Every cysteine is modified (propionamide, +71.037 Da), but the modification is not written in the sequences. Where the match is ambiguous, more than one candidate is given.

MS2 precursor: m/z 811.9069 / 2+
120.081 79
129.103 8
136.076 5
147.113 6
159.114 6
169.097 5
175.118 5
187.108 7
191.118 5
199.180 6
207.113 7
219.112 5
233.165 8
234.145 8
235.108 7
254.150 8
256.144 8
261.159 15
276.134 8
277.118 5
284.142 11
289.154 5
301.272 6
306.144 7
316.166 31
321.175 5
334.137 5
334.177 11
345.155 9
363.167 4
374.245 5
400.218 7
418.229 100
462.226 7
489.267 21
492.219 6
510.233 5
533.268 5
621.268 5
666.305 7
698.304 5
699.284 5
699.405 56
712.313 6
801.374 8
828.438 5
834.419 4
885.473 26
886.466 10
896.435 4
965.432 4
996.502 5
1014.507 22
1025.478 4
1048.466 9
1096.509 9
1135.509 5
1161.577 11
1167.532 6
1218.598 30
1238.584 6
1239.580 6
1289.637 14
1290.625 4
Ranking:
  VSFAGFEGEPLAPSSK: 99%
Modified residues: none | Formula: C74H111N17O24 | Calculated mass: 1621.7988 Da | Precursor error: +0.3 ppm | Backbone bonds with an ion: 13 of 15 | Source protein: tRNA-binding domain-containing protein (PANT1444_LOCUS9047, A0A7S0HMM9) | Residues: 125-140 | Precursor neutral mass: 1621.799 Da | Residues the ladder does not order: V1-S2, P10-L11
Fragment annotation: 120.081 -> imm F, 129.103 -> y(1)-H2O, 147.113 -> y(1), 159.114 -> a(2), 169.097 -> b(2)-H2O, 187.108 -> b(2), 191.118 -> internal FA-CO, 207.113 -> internal SF-CO, 219.112 -> internal FA, 234.145 -> y(2), 235.108 -> internal SF, 276.134 -> internal FAG, 277.118 -> internal FE, 306.144 -> internal SFA, 316.166 -> b(3)-H2O, 321.175 -> y(3), 334.137 -> internal GFE, 334.177 -> b(3), 363.167 -> internal SFAG, 400.218 -> y(4)-H2O, 418.229 -> y(4), 489.267 -> y(5), 699.405 -> y(7), 828.438 -> y(8), 885.473 -> y(9), 996.502 -> y(10)-H2O, 1014.507 -> y(10), 1161.577 -> y(11), 1218.598 -> y(12), 1289.637 -> y(13)
Likely also present: ATVLAAAELASYDEAK (2+, m/z 811.92): 712.313 -> y(6), 896.435 -> y(8), 1025.478 -> y(9), 1096.509 -> y(10), 1238.584 -> y(12)

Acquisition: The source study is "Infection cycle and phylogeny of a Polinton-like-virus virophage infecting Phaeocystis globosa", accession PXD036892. Conditions of this sample: method: Q Exactive HF. The enzyme used for digestion was trypsin. Fragmented by HCD.